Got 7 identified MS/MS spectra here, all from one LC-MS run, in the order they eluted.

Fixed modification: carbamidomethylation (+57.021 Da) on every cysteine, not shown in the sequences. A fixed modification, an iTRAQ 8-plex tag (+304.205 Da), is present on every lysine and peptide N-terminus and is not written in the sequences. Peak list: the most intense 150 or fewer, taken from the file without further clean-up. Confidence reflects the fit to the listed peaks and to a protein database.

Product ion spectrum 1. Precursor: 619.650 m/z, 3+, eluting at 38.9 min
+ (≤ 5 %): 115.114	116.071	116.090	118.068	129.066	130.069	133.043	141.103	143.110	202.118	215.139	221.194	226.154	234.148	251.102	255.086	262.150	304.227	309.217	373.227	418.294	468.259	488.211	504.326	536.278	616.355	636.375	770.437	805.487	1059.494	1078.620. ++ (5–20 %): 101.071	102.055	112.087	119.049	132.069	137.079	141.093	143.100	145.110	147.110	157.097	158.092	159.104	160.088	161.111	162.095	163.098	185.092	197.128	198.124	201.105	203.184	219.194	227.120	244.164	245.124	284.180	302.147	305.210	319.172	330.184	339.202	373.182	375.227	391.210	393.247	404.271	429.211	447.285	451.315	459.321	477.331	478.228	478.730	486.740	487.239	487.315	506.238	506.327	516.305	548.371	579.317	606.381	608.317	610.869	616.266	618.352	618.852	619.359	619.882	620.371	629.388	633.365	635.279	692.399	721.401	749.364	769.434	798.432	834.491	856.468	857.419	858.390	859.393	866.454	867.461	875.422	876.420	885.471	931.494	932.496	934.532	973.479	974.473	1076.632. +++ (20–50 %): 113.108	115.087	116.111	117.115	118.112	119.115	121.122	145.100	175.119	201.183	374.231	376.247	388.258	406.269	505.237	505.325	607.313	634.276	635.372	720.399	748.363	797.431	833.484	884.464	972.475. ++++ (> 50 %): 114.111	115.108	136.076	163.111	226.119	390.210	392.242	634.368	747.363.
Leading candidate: SIEYSPQLEDAGSR isolated at M+1 (prob. 99%)
Theoretical neutral mass: 1854.9266 Da | From protein: Basement membrane-specific heparan sulfate proteoglycan core protein (HSPG2, P98160) | Taxon: Homo sapiens
Matched peaks:
- 101.07: Q immonium
- 102.06: E immonium
- 112.09: R-NH3 immonium
- 113.11: reporter
- 114.11: reporter
- 115.11: reporter
- 115.11: reporter
- 116.11: reporter
- 117.12: reporter
- 118.11: reporter
- 119.12: reporter
- 121.12: reporter
- 129.07: internal AG
- 136.08: Y immonium
- 137.08: Y immonium 13C
- 157.10: internal SP-CO
- 158.09: y1-NH3
- 160.09: y3^2
- 175.12: y1
- 185.09: internal SP
- 198.12: internal PQ-CO
- 226.12: internal PQ
- 227.12: internal PQ 13C
- 245.12: y2-NH3
- 251.10: internal YS
- 262.15: y2
- 302.15: y3-NH3
- 305.21: cleaved tag
- 319.17: y3
- 339.20: internal PQL
- 373.18: y4-NH3
- 390.21: y4
- 391.21: y4 13C
- 392.24: b1
- 393.25: b1 13C
- 429.21: y8-H2O^2
- 477.33: a2
- 478.23: y9-NH3^2
- 478.73: y9-NH3^2 13C
- 486.74: y9^2
- 487.24: y9^2 13C
- 487.32: b2-H2O
- 488.21: y5-NH3
- 505.24: y5
- 505.33: b2
- 506.24: y5 13C
- 506.33: b2 13C
- 606.38: a3
- 616.27: y6-H2O
- 616.36: b3-H2O
- 634.28: y6
- 634.37: b3
- 635.28: y6 13C
- 635.37: b3 13C
- 636.38: b3 13C2
- 747.36: y7
- 748.36: y7 13C
- 749.36: y7 13C2
- 769.43: a4
- 770.44: a4 13C
- 797.43: b4
- 798.43: b4 13C
- 856.47: a5
- 857.42: y8-H2O
- 858.39: y8-NH3
- 859.39: y8-NH3 13C
- 866.45: b5-H2O
- 867.46: b5-H2O 13C
- 875.42: y8
- 876.42: y8 13C
- 884.46: b5
- 885.47: b5 13C
- 972.48: y9
- 973.48: y9 13C
- 1059.49: y10

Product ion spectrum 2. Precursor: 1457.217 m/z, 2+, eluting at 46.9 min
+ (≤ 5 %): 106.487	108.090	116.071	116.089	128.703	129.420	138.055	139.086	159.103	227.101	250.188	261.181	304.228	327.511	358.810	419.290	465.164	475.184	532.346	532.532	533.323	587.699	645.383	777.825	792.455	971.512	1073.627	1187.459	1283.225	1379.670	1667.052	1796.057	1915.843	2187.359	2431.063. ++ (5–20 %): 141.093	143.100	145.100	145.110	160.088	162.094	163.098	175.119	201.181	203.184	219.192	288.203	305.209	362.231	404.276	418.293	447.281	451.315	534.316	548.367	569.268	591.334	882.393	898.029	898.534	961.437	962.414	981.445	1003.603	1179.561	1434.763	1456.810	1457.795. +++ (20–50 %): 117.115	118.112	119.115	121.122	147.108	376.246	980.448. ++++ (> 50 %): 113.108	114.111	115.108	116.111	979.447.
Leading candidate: AASGPGPEQEASFTVTVPPSEGSSYR isolated at M+1 (prob. 90%)
Theoretical neutral mass: 2911.4142 Da | From protein: Basement membrane-specific heparan sulfate proteoglycan core protein (HSPG2, P98160) | Taxon: Homo sapiens
Matched peaks:
- 113.11: reporter
- 114.11: reporter
- 115.11: reporter
- 116.11: reporter
- 117.12: reporter
- 118.11: reporter
- 119.12: reporter
- 121.12: reporter
- 175.12: y1
- 227.10: internal PE
- 305.21: cleaved tag
- 376.25: b1
- 419.29: a2
- 447.28: b2
- 534.32: b3
- 569.27: y5
- 591.33: b4
- 882.39: y8
- 961.44: y9-H2O
- 962.41: y9-NH3
- 971.51: b8
- 979.45: y9
- 980.45: y9 13C
- 981.45: y9 13C2
- 1179.56: y11
- 1379.67: y13

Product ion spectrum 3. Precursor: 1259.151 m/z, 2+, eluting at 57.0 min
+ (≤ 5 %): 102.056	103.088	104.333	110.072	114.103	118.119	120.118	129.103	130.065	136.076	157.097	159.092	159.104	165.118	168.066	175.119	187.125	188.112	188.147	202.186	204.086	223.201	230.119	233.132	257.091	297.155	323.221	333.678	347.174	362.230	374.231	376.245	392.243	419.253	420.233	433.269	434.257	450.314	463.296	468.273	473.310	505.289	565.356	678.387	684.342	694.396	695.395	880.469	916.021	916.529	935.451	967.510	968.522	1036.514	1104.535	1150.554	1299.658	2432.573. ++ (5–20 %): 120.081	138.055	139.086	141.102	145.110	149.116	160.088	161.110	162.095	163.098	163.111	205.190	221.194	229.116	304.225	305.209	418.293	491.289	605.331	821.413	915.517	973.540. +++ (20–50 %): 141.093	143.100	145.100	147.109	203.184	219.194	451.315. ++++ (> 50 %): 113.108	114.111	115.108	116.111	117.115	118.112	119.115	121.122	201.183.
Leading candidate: WNTDNTLGTEISWENK isolated at M+1 (prob. 90%)
Theoretical neutral mass: 2515.2804 Da | From protein: Non-selective voltage-gated ion channel VDAC3 (VDAC3, Q9Y277) | Taxon: Homo sapiens
Matched peaks:
- 102.06: E immonium
- 113.11: reporter
- 114.10: reporter
- 114.11: reporter
- 115.11: reporter
- 116.11: reporter
- 117.12: reporter
- 118.11: reporter
- 118.12: reporter
- 119.12: reporter
- 120.12: reporter
- 121.12: reporter
- 159.09: W immonium
- 305.21: cleaved tag
- 451.32: y1
- 463.30: a1
- 491.29: b1
- 565.36: y2
- 605.33: b2
- 678.39: a3
- 684.34: y9^2
- 694.40: y3
- 695.40: y3 13C
- 821.41: b4
- 880.47: y4
- 935.45: b5
- 967.51: y5
- 968.52: y5 13C
- 1036.51: b6

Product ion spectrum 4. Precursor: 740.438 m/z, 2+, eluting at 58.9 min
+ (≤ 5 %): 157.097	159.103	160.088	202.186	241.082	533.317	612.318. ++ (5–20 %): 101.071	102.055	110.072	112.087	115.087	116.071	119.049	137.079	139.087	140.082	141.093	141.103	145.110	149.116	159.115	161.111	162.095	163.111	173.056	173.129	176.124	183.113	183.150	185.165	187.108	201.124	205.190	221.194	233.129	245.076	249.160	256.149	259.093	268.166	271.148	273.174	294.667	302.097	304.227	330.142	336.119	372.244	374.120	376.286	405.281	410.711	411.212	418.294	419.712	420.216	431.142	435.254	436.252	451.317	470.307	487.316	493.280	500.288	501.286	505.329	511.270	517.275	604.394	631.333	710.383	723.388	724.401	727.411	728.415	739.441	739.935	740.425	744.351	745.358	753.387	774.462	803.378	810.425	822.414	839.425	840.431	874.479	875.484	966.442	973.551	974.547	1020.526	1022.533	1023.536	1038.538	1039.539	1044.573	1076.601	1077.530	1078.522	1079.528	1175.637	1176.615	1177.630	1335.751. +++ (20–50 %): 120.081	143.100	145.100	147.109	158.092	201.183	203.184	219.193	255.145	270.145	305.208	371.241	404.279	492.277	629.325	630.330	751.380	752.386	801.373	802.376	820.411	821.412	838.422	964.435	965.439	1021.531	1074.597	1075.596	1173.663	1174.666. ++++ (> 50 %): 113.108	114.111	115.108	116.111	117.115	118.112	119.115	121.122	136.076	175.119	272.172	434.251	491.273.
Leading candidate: VTVFPIGIGDR isolated at M+2 (prob. 99%)
Theoretical neutral mass: 1476.8607 Da | From protein: von Willebrand factor (VWF, P04275) | Taxon: Homo sapiens
Matched peaks:
- 112.09: R-NH3 immonium
- 113.11: reporter
- 114.11: reporter
- 115.11: reporter
- 116.11: reporter
- 117.12: reporter
- 118.11: reporter
- 119.12: reporter
- 121.12: reporter
- 158.09: y1-NH3
- 175.12: y1
- 176.12: y1 13C
- 330.14: y3-NH3
- 376.29: a1
- 404.28: b1
- 405.28: b1 13C
- 487.32: b2-H2O
- 505.33: b2
- 517.28: y5
- 604.39: b3
- 710.38: y7-NH3
- 727.41: y7
- 728.42: y7 13C
- 739.44: p^2
- 874.48: y8
- 875.48: y8 13C
- 973.55: y9
- 974.55: y9 13C
- 1074.60: y10
- 1075.60: y10 13C
- 1076.60: y10 13C2

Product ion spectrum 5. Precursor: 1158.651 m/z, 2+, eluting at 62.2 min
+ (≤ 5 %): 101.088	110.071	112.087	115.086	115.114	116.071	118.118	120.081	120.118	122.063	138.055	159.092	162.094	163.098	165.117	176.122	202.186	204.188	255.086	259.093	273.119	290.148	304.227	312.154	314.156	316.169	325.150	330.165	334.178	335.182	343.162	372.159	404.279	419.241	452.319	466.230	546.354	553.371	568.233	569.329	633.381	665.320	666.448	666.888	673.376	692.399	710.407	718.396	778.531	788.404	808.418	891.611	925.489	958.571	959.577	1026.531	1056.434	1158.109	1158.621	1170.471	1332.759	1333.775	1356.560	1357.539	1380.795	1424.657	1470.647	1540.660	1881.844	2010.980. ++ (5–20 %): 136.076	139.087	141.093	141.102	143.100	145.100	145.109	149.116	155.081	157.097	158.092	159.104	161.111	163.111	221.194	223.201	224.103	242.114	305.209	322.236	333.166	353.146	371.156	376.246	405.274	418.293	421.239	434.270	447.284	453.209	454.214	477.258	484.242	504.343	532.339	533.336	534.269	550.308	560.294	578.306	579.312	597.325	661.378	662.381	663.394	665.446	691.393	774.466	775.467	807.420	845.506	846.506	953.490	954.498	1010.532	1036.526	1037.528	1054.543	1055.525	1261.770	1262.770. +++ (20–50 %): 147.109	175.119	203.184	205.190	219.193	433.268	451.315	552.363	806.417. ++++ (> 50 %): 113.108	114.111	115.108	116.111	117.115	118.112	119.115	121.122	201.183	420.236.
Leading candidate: DGTIDFTPGSELLITK isolated at M+1 (prob. 99%)
Theoretical neutral mass: 2314.2882 Da | From protein: Unconventional myosin-Ic (MYO1C, O00159) | Taxon: Homo sapiens
Matched peaks:
- 113.11: reporter
- 114.11: reporter
- 115.11: reporter
- 115.11: reporter
- 116.11: reporter
- 117.12: reporter
- 118.11: reporter
- 118.12: reporter
- 119.12: reporter
- 120.12: reporter
- 121.12: reporter
- 224.10: internal PGS-H2O
- 242.11: internal PGS
- 305.21: cleaved tag
- 312.15: internal TID-H2O
- 330.17: internal TID
- 343.16: internal TPGS
- 371.16: internal PGSE
- 372.16: internal PGSE 13C
- 420.24: b1
- 421.24: b1 13C
- 451.32: y1
- 452.32: y1 13C
- 477.26: b2
- 484.24: internal PGSEL
- 550.31: a3
- 552.36: y2
- 553.37: y2 13C
- 560.29: b3-H2O
- 578.31: b3
- 579.31: b3 13C
- 597.33: internal PGSELL
- 663.39: a4
- 665.45: y3
- 666.45: y3 13C
- 673.38: b4-H2O
- 691.39: b4
- 692.40: b4 13C
- 778.53: y4
- 788.40: b5-H2O
- 806.42: b5
- 807.42: b5 13C
- 808.42: b5 13C2
- 891.61: y5
- 925.49: a6
- 953.49: b6
- 954.50: b6 13C
- 1026.53: a7
- 1036.53: b7-H2O
- 1037.53: b7-H2O 13C
- 1054.54: b7
- 1261.77: y9
- 1262.77: y9 13C
- 1424.66: b11

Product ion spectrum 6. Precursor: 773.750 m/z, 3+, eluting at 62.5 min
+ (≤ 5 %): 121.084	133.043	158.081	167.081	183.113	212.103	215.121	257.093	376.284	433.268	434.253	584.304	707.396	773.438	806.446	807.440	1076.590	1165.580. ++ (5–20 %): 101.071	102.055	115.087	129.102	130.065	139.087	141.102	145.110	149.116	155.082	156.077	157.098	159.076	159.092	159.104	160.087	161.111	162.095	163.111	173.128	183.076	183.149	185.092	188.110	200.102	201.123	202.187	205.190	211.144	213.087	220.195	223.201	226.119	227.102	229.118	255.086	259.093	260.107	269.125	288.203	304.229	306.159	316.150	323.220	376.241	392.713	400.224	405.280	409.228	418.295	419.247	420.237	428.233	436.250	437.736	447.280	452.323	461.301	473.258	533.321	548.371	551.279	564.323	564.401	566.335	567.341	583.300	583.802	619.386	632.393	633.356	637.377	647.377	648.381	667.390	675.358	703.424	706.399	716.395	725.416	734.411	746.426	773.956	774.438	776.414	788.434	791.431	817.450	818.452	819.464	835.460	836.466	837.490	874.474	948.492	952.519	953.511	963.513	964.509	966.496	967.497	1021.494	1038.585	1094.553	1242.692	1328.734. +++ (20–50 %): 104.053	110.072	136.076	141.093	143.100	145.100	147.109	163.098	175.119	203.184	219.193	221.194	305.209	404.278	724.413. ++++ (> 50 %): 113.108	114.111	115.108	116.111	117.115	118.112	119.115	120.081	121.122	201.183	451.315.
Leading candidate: VGWSTMQASLDLGTDK isolated at M+2 (prob. 99%)
Theoretical neutral mass: 2316.2245 Da | From protein: ATP-dependent RNA helicase DDX1 (DDX1, Q92499) | Taxon: Homo sapiens
Matched peaks:
- 101.07: Q immonium
- 104.05: M immonium
- 113.11: reporter
- 114.11: reporter
- 115.11: reporter
- 116.11: reporter
- 117.12: reporter
- 118.11: reporter
- 119.12: reporter
- 121.12: reporter
- 159.09: W immonium
- 305.21: cleaved tag
- 316.15: internal SLD
- 376.28: a1
- 404.28: b1
- 405.28: b1 13C
- 419.25: y5^2
- 451.32: y1
- 452.32: y1 13C
- 461.30: b2
- 566.34: y2
- 567.34: y2 13C
- 619.39: a3
- 647.38: b3
- 648.38: b3 13C
- 667.39: y3
- 706.40: y4-H2O
- 716.40: b4-H2O
- 724.41: y4
- 725.42: y4 13C
- 734.41: b4
- 817.45: b5-H2O
- 818.45: b5-H2O 13C
- 835.46: b5
- 836.47: b5 13C
- 837.49: y5
- 948.49: b6-H2O
- 952.52: y6
- 966.50: b6
- 967.50: b6 13C
- 1094.55: b7
- 1165.58: b8

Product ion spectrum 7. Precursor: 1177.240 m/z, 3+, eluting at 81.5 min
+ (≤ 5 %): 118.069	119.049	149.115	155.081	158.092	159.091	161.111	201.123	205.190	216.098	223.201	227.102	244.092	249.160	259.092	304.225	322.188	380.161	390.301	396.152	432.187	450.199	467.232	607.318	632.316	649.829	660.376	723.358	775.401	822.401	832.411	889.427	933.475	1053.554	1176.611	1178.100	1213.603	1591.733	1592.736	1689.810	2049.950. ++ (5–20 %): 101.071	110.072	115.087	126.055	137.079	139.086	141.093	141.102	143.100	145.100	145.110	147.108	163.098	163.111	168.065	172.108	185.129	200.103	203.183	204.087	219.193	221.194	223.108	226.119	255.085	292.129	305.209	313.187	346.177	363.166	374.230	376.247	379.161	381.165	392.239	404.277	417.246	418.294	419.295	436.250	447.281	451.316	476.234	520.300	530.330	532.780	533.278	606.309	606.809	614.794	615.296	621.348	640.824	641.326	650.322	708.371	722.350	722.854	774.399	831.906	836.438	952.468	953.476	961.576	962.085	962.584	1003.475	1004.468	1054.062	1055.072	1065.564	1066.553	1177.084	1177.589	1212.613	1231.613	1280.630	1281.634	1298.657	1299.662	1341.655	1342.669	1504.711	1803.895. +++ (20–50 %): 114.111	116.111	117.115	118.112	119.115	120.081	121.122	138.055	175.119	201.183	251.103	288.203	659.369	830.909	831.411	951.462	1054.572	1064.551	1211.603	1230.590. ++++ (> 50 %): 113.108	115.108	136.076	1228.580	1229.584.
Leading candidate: SQTSQDLFSYQALYSYIPQNDDELELR isolated at M+2 (prob. 99%)
Theoretical neutral mass: 3526.7047 Da | From protein: Sorbin and SH3 domain-containing protein 1 (SORBS1, Q9BX66) | Taxon: Homo sapiens
Matched peaks:
- 101.07: Q immonium
- 113.11: reporter
- 114.11: reporter
- 115.11: reporter
- 116.11: reporter
- 117.12: reporter
- 118.11: reporter
- 119.12: reporter
- 121.12: reporter
- 136.08: Y immonium
- 137.08: Y immonium 13C
- 158.09: y1-NH3
- 175.12: y1
- 288.20: y2
- 313.19: internal QAL
- 363.17: internal YQA
- 379.16: internal SYQ
- 380.16: internal SYQ 13C
- 392.24: b1
- 417.25: y3
- 450.20: internal SYQA
- 520.30: b2
- 530.33: y4
- 614.79: y10^2
- 615.30: y10^2 13C
- 621.35: b3
- 659.37: y5
- 660.38: y5 13C
- 708.37: b4
- 774.40: y6
- 775.40: y6 13C
- 836.44: b5
- 889.43: y7
- 951.46: b6
- 952.47: b6 13C
- 953.48: b6 13C2
- 1003.48: y8
- 1064.55: b7
- 1211.60: b8
- 1212.61: b8 13C
- 1228.58: y10
- 1229.58: y10 13C
- 1230.59: y10 13C2
- 1280.63: b9-H2O
- 1281.63: b9-H2O 13C
- 1298.66: b9
- 1299.66: b9 13C
- 1341.66: y11
- 1342.67: y11 13C
- 1504.71: y12
- 1591.73: y13
- 1592.74: y13 13C
- 2049.95: y17-NH3

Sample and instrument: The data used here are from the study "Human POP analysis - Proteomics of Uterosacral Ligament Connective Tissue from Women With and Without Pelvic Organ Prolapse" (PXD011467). Sample: Homo sapiens. Conditions of this sample: material: uterosacral ligament connective tissue. The protein sample was treated with trypsin for digestion. Data acquired on Q Exactive.